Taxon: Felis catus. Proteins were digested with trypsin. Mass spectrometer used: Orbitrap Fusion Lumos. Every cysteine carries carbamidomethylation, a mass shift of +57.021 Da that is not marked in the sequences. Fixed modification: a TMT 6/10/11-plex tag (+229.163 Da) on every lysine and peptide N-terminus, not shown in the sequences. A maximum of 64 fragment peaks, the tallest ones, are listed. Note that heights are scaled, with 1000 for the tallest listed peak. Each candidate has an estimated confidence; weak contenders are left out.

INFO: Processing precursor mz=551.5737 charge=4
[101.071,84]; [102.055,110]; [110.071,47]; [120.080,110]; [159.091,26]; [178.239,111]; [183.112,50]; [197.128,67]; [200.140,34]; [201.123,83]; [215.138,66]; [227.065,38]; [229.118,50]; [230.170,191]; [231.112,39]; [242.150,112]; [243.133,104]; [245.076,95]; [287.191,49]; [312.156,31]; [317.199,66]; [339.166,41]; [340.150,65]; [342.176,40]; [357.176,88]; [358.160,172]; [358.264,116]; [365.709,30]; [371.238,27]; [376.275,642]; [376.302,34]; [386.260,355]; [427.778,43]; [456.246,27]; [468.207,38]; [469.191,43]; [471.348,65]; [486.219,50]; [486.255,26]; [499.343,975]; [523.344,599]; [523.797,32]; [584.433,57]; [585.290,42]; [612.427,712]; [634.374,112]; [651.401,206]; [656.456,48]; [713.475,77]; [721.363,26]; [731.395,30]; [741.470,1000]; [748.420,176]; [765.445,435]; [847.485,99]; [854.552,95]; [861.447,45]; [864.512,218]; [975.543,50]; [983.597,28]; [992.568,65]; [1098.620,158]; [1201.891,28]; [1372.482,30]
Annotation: {"376.275": "y1", "523.344": "y2", "651.401": "y3", "765.445": "y4", "864.512": "y5", "992.568": "y6", "287.191": "b1", "386.260": "b2", "499.343": "b3", "612.427": "b4", "741.470": "b5", "854.552": "b6", "983.597": "b7", "1098.620": "b8", "634.374": "y3-17", "748.420": "y4-17", "847.485": "y5-17", "975.543": "y6-17", "358.264": "a2", "471.348": "a3", "584.433": "a4", "713.475": "a5", "201.123": "DL-28 internal", "215.138": "LE-28 internal", "227.065": "ED-18 internal", "229.118": "DL internal", "242.150": "LQ internal", "243.133": "LE internal", "245.076": "ED internal", "340.150": "IED-18 internal", "342.176": "QVN internal", "357.176": "DLQ internal", "358.160": "IED internal", "456.246": "DLQV internal", "486.219": "EDLQ internal", "101.071": "imm Q", "102.055": "imm E", "120.080": "imm F", "230.170": "tag ion"}
What it could be:
* GVLLEIEDLQVNQFK 0.99
PTMs: only the fixed ones
Monoisotopic mass: 2202.2666 Da
Error: -0.4 ppm
Intensity explained: 88%
Protein: IQ motif containing GTPase activating protein 1 (IQGAP1, A0ABI7Y4J9)
Position in protein: 1572-1586
Taxon: Felis catus
Precursor neutral mass: 2202.266 Da